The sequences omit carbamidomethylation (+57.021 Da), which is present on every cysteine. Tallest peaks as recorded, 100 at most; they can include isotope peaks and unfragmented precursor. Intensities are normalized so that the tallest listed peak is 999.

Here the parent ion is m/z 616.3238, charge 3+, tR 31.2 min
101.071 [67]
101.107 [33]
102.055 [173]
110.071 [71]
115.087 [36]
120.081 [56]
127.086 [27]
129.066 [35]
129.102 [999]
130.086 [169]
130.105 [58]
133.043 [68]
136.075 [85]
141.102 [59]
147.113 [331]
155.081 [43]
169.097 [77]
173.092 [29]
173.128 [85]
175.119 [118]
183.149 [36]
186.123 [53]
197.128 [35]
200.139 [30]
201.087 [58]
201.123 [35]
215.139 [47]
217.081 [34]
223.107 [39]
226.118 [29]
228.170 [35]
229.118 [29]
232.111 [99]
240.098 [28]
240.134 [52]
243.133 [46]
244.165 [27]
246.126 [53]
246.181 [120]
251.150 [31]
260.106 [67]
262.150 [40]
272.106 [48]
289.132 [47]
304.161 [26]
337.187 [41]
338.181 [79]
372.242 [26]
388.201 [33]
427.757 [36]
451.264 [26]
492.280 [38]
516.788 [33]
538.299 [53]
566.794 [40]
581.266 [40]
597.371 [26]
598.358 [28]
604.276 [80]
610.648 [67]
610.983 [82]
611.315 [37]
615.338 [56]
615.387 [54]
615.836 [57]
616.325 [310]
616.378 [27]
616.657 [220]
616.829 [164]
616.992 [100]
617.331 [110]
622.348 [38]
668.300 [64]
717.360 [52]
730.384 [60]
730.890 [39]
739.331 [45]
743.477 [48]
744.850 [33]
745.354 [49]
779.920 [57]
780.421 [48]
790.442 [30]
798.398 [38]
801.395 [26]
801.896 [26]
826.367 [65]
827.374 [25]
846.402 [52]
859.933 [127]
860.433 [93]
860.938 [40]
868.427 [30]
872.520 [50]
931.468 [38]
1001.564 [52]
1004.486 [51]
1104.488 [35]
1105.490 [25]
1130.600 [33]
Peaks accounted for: 147.113 y1; 246.181 y2; 244.165 y4++; 743.477 y6; 372.242 y6++; 872.520 y7; 1001.564 y8; 1130.600 y9; 622.348 y10++; 730.384 y12++; 779.920 y13++; 859.933 y14++; 289.132 b2; 388.201 b3; 604.276 b5; 717.360 b6; 846.402 b7; 1104.488 b9; 744.850 b12++; 801.395 b13++; 129.102 y1-H2O; 130.086 y1-NH3; 228.170 y2-H2O; 598.358 y5-NH3; 427.757 y7-H2O++; 492.280 y8-H2O++; 272.106 b2-NH3; 229.118 b4-H2O++; 101.107 a1; 610.648 parent-NH3+++; 616.325 parent+++; 101.071 immonium Q; 102.055 immonium E; 133.043 immonium C(cam); 130.105 y1-H2O isotope; 610.983 parent-NH3+++ isotope; 611.315 parent-NH3+++ 2nd isotope; 616.657 parent+++ isotope; 616.992 parent+++ 2nd isotope; 617.331 parent+++ 3rd isotope; 730.890 y12++ isotope; 745.354 b12++ isotope; 780.421 y13++ isotope; 801.896 b13++ isotope; 860.433 y14++ isotope; 860.938 y14++ 2nd isotope; 1105.490 b9 isotope
Rank 1: KCVSELEEEKQQLVK
Est. probability: 0.99
Elemental formula: C78H135N21O28S | Calculated mass: 1845.9506 Da | Share of listed intensity explained: 62% | Protein: Golgin subfamily B member 1 (GOLGB1, Q14789) | Organism: Homo sapiens | Precursor neutral mass: 1845.950 Da | Order not fixed by the main ion series: S4-E5, K10-Q11

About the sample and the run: This sample is of Homo sapiens origin. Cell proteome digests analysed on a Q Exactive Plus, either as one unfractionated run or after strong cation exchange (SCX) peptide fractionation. Conditions of this sample: method: strong cation exchange fractionation; extract: strong cation exchange peptide fraction; fraction: SCX fraction 5. Digest: trypsin. The fragments were produced by HCD.